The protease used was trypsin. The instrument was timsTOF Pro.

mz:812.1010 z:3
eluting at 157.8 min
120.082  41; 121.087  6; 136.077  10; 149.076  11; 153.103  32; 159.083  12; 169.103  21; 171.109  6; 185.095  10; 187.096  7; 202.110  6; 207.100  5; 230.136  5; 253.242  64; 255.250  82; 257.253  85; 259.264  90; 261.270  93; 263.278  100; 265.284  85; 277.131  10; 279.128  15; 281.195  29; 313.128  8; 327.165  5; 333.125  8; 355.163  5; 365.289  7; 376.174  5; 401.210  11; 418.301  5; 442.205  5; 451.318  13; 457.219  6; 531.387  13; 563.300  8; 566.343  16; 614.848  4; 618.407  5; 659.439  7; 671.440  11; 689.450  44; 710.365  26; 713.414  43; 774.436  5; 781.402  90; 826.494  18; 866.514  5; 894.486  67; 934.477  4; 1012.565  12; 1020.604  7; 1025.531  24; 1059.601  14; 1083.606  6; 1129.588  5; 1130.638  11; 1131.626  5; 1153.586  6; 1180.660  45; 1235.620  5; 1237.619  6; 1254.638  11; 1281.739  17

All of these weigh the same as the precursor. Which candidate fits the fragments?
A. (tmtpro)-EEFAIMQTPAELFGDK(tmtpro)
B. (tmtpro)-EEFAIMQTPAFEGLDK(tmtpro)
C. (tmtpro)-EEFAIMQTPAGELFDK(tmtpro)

C, i.e. (tmtpro)-EEFAIMQTPAGELFDK(tmtpro).

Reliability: 99%
Fragment matches: b4 781.402, b5 894.486, y8 1180.660, y3 713.414, Imm-F 120.082, b3 710.365, b6 1025.531, y4 826.494, y2 566.343, y1 451.318, y6 1012.565, b8 1254.638, b2 563.300, b7 1153.586, b8-NH3 1237.619, Imm-F M+1 121.087, y7 1083.606, internal PAGE 355.163, internal QTP 327.165